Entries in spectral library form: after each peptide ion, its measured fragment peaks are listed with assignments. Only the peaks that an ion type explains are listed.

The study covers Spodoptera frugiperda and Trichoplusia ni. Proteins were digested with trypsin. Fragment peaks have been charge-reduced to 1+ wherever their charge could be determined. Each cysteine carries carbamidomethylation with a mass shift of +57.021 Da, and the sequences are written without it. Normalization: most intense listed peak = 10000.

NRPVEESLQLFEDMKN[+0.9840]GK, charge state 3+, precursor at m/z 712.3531
* 120.081:1324 "F immonium"
* 129.102:2373 "y1-H2O"
* 147.113:1014 "y1"
* 204.135:1431 "y2"
* 242.149:1058 "internal LQ"
* 319.162:3321 "y3"
* 397.696:2056 "b7-H2O++"
* 447.257:1250 "y4"
* 467.274:946 "b4"
* 485.226:968 "y8++"
* 578.297:839 "y5"
* 596.316:1356 "b5"
* 693.323:2197 "y6"
* 725.359:3802 "b6"
* 794.378:3485 "b7-H2O"
* 804.358:876 "y7-H2O"
* 812.392:10000 "b7"
* 822.374:3228 "y7"
* 925.477:6406 "b8"
* 969.442:6456 "y8"
* 1053.539:5577 "b9"
* 1065.502:677 "y9-NH3"
* 1082.514:2784 "y9"
* 2135.045:3780 "precursor"
Probability: 0.98